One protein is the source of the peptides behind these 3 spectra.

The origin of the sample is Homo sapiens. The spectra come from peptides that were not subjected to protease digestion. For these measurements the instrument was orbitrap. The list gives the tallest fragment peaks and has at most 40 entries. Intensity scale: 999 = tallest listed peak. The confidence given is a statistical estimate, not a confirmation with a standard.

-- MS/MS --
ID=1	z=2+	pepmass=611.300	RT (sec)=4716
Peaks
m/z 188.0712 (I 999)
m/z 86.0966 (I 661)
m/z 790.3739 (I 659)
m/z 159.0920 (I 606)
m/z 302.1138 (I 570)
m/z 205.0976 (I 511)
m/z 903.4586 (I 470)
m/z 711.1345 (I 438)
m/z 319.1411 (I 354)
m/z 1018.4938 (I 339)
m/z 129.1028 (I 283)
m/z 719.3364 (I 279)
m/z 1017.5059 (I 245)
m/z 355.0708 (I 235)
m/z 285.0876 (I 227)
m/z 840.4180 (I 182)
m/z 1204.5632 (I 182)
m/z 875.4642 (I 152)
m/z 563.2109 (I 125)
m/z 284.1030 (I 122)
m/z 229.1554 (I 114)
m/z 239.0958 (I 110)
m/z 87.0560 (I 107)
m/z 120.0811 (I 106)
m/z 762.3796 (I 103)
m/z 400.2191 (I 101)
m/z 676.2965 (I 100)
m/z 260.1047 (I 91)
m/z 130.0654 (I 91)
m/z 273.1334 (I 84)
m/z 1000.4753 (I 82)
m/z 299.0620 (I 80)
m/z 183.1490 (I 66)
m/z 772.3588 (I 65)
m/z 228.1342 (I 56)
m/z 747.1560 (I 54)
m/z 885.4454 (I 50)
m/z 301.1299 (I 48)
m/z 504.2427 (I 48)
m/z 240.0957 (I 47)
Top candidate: KVGDFGDAINW - 0.99
Fragment matches: 205.0976 is y1, 319.1411 is y2, 400.2191 is b4, 719.3364 is b7, 790.3739 is b8, 903.4586 is b9, 1017.5059 is b10, 301.1299 is y2-H2O, 302.1138 is y2-NH3, 772.3588 is b8-H2O, 885.4454 is b9-H2O, 1000.4753 is b10-NH3, 762.3796 is a8, 875.4642 is a9, 228.1342 is int IN, 86.0966 is L/I immonium, 87.0560 is N immonium, 120.0811 is F immonium, 159.0920 is W immonium

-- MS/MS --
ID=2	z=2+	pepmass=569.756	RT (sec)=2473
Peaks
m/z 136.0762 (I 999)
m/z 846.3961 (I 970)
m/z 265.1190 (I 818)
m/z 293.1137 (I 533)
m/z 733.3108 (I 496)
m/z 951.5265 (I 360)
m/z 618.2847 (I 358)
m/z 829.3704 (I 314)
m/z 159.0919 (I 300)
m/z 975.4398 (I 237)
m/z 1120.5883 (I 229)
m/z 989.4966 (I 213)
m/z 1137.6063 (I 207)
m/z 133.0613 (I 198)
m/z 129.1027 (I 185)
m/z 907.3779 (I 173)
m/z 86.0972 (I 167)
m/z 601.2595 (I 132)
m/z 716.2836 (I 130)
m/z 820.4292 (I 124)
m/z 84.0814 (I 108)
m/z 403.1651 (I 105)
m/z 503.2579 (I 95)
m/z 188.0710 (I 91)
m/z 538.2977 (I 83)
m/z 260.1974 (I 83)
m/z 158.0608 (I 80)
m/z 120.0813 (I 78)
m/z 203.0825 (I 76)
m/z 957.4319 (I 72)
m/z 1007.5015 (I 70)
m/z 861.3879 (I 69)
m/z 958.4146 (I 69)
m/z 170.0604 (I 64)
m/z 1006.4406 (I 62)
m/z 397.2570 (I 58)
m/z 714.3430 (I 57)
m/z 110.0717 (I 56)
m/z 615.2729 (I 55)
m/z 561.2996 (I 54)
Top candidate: YEIDDRDVN - 0.99
Fragment matches: 133.0613 is y1, 503.2579 is y4, 618.2847 is y5, 733.3108 is y6, 846.3961 is y7, 975.4398 is y8, 293.1137 is b2, 907.3779 is b7, 1006.4406 is b8, 601.2595 is y5-NH3, 716.2836 is y6-NH3, 829.3704 is y7-NH3, 957.4319 is y8-H2O, 958.4146 is y8-NH3, 265.1190 is a2, 86.0972 is L/I immonium, 136.0762 is Y immonium

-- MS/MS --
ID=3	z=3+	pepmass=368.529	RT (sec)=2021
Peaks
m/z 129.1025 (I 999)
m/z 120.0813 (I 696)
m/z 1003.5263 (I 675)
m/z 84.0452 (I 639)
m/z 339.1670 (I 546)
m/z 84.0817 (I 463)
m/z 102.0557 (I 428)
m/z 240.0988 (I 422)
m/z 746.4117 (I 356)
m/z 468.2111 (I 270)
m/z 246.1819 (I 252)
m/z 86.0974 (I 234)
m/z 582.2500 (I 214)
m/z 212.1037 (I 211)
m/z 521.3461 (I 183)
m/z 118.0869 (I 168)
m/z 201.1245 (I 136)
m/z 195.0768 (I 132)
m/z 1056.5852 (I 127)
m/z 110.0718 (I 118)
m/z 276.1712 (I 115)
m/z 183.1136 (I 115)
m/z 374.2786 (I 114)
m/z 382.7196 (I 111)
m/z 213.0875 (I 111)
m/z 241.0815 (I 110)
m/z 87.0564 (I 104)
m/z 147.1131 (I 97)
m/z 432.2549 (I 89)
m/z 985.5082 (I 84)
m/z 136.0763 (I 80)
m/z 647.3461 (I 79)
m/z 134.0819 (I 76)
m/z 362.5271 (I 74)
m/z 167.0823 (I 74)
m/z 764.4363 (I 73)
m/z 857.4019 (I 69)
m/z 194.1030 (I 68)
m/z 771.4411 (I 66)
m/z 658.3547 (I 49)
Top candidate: [Gln->pyro-Glu]-QEVENFKKV - 0.99
Fragment matches: 118.0869 is y1, 246.1819 is y2, 374.2786 is y3, 521.3461 is y4, 764.4363 is y6, 382.7196 is y6++, 432.2549 is y7++, 241.0815 is b2, 84.0452 is a1, 213.0875 is a2, 362.5271 is prec-H2O+++, 84.0817 is K-NH3 immonium, 87.0564 is N immonium, 102.0557 is E immonium, 120.0813 is F immonium

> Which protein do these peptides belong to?
La-related protein 1 (LARP1, Q6PKG0).

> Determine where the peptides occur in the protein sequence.
KVGDFGDAINW (166-176), YEIDDRDVN (633-641), QEVENFKKV (704-712).

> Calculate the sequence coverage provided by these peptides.
Of 1096 residues, they cover 29 (3%).